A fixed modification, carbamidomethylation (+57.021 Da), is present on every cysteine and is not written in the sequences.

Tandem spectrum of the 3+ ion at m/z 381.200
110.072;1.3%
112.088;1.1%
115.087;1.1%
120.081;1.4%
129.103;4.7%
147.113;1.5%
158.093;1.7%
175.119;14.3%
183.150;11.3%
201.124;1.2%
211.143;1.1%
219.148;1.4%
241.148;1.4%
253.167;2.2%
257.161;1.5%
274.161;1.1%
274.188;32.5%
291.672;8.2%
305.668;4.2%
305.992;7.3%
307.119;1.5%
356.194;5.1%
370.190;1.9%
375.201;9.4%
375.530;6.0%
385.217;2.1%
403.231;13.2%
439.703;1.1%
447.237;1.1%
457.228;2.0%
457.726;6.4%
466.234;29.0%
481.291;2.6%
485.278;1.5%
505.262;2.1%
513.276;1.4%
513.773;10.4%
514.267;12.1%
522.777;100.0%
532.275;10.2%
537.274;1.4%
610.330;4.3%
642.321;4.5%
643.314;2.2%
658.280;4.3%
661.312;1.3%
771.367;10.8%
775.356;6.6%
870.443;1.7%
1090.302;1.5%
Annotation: 175.12 is y1 | 274.19 is y2 | 403.23 is y3 | 532.28 is y4 | 661.31 is y5 | 775.36 is y6 | 466.23 is y7(2+) | 522.78 is y8(2+) | 211.14 is b2 | 481.29 is b4 | 241.15 is b4(2+) | 610.33 is b5 | 305.67 is b5(2+) | 370.19 is b6(2+) | 158.09 is y1-NH3 | 257.16 is y2-NH3 | 385.22 is y3-H2O | 514.27 is y4-H2O | 643.31 is y5-H2O | 457.23 is y7-H2O(2+) | 457.73 is y7-NH3(2+) | 513.77 is y8-H2O(2+) | 183.15 is a2 | 375.20 is prec-H2O(3+) | 375.53 is prec-NH3(3+) | 513.28 is int(LRNE) | 112.09 is R-NH3 immonium
Likeliest peptide: PLRNEEEVR (highly likely, 90%)
Molecular formula: C47H80N16O17
Theoretical neutral mass: 1140.5887 Da
Share of listed intensity explained: 81%
Cleavages seen: 8 of 8
Species: Homo sapiens
Observed mass: 1140.578 Da
Order taken from the database: none

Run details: Sampled organism(s): Homo sapiens. The spectra were recorded with HCD fragmentation.